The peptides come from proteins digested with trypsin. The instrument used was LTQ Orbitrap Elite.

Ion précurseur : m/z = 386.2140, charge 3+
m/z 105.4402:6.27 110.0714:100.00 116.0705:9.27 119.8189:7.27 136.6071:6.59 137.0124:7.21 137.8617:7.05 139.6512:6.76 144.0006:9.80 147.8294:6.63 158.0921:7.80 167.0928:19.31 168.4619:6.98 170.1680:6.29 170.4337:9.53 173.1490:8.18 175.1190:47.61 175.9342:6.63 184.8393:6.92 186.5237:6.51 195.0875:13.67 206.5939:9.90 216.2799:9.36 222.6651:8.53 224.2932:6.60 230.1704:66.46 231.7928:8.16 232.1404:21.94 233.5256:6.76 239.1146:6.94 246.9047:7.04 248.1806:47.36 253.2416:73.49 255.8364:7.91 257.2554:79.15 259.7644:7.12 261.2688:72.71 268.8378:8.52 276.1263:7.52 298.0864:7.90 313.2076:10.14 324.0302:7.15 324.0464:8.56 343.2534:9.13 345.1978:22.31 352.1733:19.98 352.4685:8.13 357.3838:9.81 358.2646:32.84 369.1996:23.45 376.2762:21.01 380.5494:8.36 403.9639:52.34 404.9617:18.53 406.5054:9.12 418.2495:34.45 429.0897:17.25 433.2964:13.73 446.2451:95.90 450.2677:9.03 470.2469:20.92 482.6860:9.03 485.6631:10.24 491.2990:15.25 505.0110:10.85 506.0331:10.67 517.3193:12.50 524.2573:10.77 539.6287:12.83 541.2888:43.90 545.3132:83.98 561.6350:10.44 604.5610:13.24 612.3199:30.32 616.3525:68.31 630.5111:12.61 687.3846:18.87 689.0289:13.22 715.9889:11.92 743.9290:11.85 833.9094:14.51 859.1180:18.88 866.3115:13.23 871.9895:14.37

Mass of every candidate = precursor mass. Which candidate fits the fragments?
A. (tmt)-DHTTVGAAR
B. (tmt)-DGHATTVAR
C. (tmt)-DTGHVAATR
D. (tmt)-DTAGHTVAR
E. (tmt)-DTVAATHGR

E, sequence (tmt)-DTVAATHGR.

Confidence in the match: confident, 99%
Annotation: immonium H = 110.07, b2 = 446.25, b3 = 545.31, b4 = 616.35, intact tag = 230.17, y1 = 175.12, y5 = 541.29, a2 = 418.25, y6 = 612.32, y3 = 369.20, b1 = 345.20, y2 = 232.14, y4 = 470.25, y3-NH3 = 352.17, b5 = 687.38, a3 = 517.32, y5-NH3 = 524.26, y1-NH3 = 158.09